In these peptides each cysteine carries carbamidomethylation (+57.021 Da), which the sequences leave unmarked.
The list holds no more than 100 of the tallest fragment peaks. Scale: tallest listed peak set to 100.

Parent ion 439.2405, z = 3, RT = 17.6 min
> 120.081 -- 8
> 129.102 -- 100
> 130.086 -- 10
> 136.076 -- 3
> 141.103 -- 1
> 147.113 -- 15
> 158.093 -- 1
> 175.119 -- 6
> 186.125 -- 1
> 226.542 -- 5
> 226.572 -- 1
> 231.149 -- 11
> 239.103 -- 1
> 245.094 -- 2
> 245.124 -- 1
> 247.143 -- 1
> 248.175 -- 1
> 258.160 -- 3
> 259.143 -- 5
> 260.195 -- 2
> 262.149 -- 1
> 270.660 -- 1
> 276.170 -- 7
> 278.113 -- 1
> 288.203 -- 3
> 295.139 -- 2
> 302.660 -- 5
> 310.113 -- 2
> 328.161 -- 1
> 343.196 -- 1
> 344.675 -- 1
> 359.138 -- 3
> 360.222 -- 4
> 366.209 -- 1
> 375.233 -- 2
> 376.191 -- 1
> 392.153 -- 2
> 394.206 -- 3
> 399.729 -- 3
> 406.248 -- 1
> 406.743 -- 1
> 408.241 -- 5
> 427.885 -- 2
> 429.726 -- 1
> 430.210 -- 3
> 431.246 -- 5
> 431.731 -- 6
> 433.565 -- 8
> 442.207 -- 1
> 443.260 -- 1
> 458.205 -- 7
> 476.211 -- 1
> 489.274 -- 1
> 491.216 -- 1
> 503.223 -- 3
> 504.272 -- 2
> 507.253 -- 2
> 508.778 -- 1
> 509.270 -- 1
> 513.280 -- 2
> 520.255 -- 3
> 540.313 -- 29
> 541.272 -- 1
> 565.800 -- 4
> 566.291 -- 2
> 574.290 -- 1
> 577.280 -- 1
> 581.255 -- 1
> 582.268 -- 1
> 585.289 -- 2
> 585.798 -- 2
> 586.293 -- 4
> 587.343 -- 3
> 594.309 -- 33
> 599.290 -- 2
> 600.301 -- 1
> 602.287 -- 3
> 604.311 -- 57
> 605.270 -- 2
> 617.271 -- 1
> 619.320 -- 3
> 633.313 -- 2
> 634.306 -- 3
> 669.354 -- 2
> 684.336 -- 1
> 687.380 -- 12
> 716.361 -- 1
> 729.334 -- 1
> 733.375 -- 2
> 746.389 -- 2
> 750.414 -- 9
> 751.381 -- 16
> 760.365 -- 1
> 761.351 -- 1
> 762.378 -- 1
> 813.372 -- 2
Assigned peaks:
594.309	y10++
433.565	parent-NH3+++
175.119	y1
565.800	y9++
633.313	y5
585.798	y10-NH3++
504.272	y4
375.233	y3
158.093	y1-NH3
262.149	y2
186.125	b2
508.778	y8++
245.124	y2-NH3
Best hit: KGNNRLEEISR
Probability: 90%
PTMs: none | Monoisotopic mass: 1314.7004 Da | Bond coverage: 8 of 10 | Residues the ladder does not order: N4-L6

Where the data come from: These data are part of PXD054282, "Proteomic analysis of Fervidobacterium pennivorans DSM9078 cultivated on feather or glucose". Taxon: Fervidobacterium pennivorans DSM 9078. Sample details: strain: DSM 9078; genome: CP003260. Enzymatic digestion was performed using trypsin. Spectra from Orbitrap Exploris 480.